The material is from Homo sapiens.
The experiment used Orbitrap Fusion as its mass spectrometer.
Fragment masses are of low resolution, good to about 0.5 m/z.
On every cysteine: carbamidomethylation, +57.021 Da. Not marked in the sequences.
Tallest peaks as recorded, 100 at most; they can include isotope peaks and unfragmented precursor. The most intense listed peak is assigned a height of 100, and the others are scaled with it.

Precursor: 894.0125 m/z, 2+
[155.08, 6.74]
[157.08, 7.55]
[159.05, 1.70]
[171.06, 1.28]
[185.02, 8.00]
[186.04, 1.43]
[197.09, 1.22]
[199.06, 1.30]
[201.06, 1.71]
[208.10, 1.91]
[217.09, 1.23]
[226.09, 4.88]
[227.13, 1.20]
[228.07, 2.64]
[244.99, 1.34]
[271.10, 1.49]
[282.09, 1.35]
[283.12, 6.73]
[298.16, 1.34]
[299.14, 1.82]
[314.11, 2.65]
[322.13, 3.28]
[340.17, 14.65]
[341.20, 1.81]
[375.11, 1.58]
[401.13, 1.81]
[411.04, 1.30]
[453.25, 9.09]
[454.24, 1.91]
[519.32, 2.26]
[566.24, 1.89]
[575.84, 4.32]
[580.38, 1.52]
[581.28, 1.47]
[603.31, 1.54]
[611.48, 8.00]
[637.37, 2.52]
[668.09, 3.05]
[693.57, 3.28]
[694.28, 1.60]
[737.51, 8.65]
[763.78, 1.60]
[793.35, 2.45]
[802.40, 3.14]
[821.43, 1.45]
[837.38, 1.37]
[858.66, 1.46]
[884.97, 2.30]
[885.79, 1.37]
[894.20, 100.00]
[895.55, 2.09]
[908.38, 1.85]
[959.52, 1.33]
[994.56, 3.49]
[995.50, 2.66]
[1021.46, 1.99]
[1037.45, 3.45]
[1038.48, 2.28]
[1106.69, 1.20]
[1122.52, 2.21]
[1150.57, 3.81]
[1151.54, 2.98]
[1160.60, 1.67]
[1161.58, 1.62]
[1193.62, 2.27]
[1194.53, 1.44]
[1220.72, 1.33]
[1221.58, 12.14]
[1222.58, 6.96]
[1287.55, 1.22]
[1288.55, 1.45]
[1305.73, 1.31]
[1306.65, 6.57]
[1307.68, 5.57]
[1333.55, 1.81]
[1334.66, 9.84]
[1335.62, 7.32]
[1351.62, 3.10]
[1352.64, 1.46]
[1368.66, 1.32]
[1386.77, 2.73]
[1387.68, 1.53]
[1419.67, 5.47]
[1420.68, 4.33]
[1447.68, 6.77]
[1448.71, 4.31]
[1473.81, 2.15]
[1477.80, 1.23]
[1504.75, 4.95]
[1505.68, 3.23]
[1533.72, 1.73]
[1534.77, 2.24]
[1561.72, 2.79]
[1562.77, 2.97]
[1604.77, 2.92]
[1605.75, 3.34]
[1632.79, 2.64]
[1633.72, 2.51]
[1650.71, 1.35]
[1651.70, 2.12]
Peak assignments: 155.08 y1, 157.08 a2, 185.02 b2, 208.10 y2-18, 226.09 y2, 283.12 y3, 314.11 b3, 322.13 y4-18, 340.17 y4, 401.13 b4, 453.25 y5, 454.24 y5+i, 566.24 y6, 611.48 b11(2+), 637.37 y7, 737.51 y14(2+), 793.35 b7, 858.66 y16(2+), 884.97 prec-18(2+), 994.56 y10, 995.50 y10+i, 1037.45 b9, 1038.48 b9+i, 1122.52 a10, 1150.57 b10, 1151.54 b10+i, 1160.60 y11, 1193.62 a11, 1221.58 b11, 1222.58 b11+i, 1334.66 b12, 1335.62 b12+i, 1386.77 y13, 1387.68 y13+i, 1447.68 b13, 1448.71 b13+i, 1473.81 y14, 1504.75 b14, 1505.68 b14+i, 1561.72 b15, 1562.77 b15+i, 1632.79 b16, 1633.72 b16+i
Assignment: ALESPER[+10.0083]PFLAILGGAK[+8.0142] (confidence 99%)
Modified residues: a heavy SILAC label on R7 and a heavy SILAC label on K17 | Error: -0.2 ppm | Intensity explained: 47% | Cleavages seen: 14 of 16 | Neutral mass: 1786.010 Da | Residues the ladder does not order: P5-E6, P8-F9